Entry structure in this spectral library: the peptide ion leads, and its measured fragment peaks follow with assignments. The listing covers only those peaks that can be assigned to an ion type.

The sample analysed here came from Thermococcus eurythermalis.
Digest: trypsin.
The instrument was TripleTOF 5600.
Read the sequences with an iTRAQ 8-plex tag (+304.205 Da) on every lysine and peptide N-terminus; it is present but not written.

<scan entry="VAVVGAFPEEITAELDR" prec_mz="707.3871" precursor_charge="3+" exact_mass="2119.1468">
<Mz>175.12 356.14 475.31 546.39 603.31 673.45 704.35 730.47 801.52 817.44 928.48 946.48 948.59 1057.53 1075.53 1172.58</Mz>
<i>50 33 61 12 31 23 46 35 58 28 24 24 23 15 27 100</i>
<ann>"y_1" "int PEE" "b_2" "a_3" "y_5" "b_4" "y_6" "b_5" "b_6" "y_7" "y_8-H2O" "y_8" "b_7" "y_9-H2O" "y_9" "y_10"</ann>
</scan>
Conf.: 99%

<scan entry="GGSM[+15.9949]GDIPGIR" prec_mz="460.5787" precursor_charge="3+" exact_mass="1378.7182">
<Mz>112.09 158.09 175.12 271.17 288.20 305.21 328.20 345.22 362.23 419.26 425.25 442.28 478.29 488.28 555.36 670.40 727.41 761.37 825.36</Mz>
<i>6 18 47 6 13 11 11 26 36 23 34 100 16 47 43 8 21 9 12</i>
<ann>"R-NH3 immonium" "y_1-NH3" "y_1" "y_2-NH3" "y_2" "intact tag" "y_3-NH3" "y_3" "b_1" "b_2" "y_4-NH3" "y_4" "a_3" "b_3-H2O" "y_5" "y_6" "y_7" "b_6-CH4SO" "b_6"</ann>
</scan>
Conf.: 99%

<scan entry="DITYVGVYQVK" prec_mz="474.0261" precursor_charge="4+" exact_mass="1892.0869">
<Mz>129.10 136.07 157.10 263.14 292.13 305.21 320.16 420.24 451.32 505.33 533.32 550.38 616.35 634.38 660.43 769.43 797.43 953.53</Mz>
<i>8 100 4 5 7 12 6 77 48 6 22 15 24 7 5 5 8 14</i>
<ann>"int VG-CO" "Y immonium" "int VG" "int YV" "int YQ" "intact tag" "int YVG" "b_1" "y_1" "a_2" "b_2" "y_2" "b_3-H2O" "b_3" "y_3-H2O" "a_4" "b_4" "b_6"</ann>
</scan>
Conf.: 99%

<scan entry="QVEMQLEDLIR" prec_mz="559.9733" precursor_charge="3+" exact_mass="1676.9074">
<Mz>102.05 104.05 288.20 305.21 358.16 401.29 405.28 433.27 471.24 504.34 516.31 532.34 645.35 661.39 758.44 792.42 869.48 886.50 920.49 1017.53</Mz>
<i>10 16 11 10 17 18 14 100 8 16 21 50 21 74 34 14 20 25 23 11</i>
<ann>"E immonium" "M immonium" "y_2" "intact tag" "int LED" "y_3" "a_1" "b_1" "int LEDL" "a_2" "y_4" "b_2" "y_5" "b_3" "y_6" "b_4" "y_7-NH3" "y_7" "b_5" "y_8"</ann>
</scan>
Conf.: 99%

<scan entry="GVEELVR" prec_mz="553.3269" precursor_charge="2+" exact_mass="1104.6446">
<Mz>158.09 175.12 257.16 323.18 387.27 433.31 461.30 516.31 562.35 590.34 627.35 719.38 804.47 832.47 931.55 1105.65</Mz>
<i>4 24 3 3 9 4 7 4 3 8 3 17 3 11 3 100</i>
<ann>"y_1-NH3" "y_1" "y_2-NH3" "y_5²⁺" "y_3" "a_2" "b_2" "y_4" "a_3" "b_3" "y_5-H2O" "b_4" "a_5" "b_5" "b_6" "parent"</ann>
</scan>
Conf.: 95%